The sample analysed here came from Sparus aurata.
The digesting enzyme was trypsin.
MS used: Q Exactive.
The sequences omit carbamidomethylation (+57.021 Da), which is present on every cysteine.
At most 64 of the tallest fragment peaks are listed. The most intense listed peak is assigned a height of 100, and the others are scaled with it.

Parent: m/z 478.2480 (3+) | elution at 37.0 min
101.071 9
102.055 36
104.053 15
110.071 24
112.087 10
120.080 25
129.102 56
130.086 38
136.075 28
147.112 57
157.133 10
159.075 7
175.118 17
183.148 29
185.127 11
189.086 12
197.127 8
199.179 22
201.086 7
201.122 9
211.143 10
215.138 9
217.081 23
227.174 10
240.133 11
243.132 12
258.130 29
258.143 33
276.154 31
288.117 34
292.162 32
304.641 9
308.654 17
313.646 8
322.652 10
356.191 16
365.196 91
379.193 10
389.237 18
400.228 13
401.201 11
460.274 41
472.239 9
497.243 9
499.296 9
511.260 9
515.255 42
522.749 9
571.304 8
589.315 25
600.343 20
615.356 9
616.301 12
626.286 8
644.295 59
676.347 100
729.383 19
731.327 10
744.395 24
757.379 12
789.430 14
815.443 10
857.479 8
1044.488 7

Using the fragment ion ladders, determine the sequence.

Precursor at m/z 478.2480 and 3+, hence neutral mass 1431.722 Da.

Start at 19.018 (water plus a proton) and follow the y series from the C-terminus:
y1 147.112: +128.094 = K
y2 276.154: +129.042 = E
y3 389.237: +113.083 = L/I
y4 460.274: +71.037 = A
y5 589.315: +129.041 = E
y6 676.347: +87.032 = S
y7 789.430: +113.083 = L/I
From the last y ion to the intact peptide (MH+): 643.30 = residues left unassigned

The b ions, taken from the N-terminus, build up from a proton (1.007):
b(n) 400.228: +399.221 = residues left unassigned
b(n) 515.255: +115.027 = D
b(n) 644.295: +129.040 = E
b(n) 757.379: +113.084 = L/I
b(n) 1044.488: +287.109 = a mass that would fit T + W
Difference between MH+ less water and the last b ion: 370.23 = residues left unassigned

So far the sequence reads <399.221>DELSEALEK, with masses in place of the unread parts. Read L as L or I.

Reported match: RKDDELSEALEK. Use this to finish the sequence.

399.221 = RKD (calculated 399.223)
The whole peptide comes to 1431.721 Da, against 1431.722 measured.

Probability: 99%
Assigned peaks:
m/z 102.055: imm E
m/z 112.087: imm R-NH3
m/z 129.102: y1-H2O
m/z 130.086: y1-NH3
m/z 147.112: y1
m/z 157.133: internal AL-CO
m/z 185.127: internal AL
m/z 189.086: internal SE-CO
m/z 201.086: internal EA
m/z 201.122: internal LS
m/z 215.138: internal EL-CO
m/z 217.081: internal SE
m/z 243.132: internal EL
m/z 258.130: b4(2+)
m/z 258.143: y2-H2O
m/z 276.154: y2
m/z 288.117: internal SEA
m/z 313.646: b5-H2O(2+)
m/z 322.652: b5(2+)
m/z 379.193: b6(2+)
m/z 389.237: y3
m/z 400.228: b3
m/z 401.201: internal LSEA
m/z 460.274: y4
m/z 472.239: precursor-H2O(3+)
m/z 497.243: b4-H2O
m/z 515.255: b4
m/z 522.749: b9(2+)
m/z 571.304: y5-H2O
m/z 589.315: y5
m/z 616.301: a5
m/z 626.286: b5-H2O
m/z 644.295: b5
m/z 676.347: y6
m/z 729.383: a6
m/z 757.379: b6
m/z 789.430: y7
m/z 1044.488: b9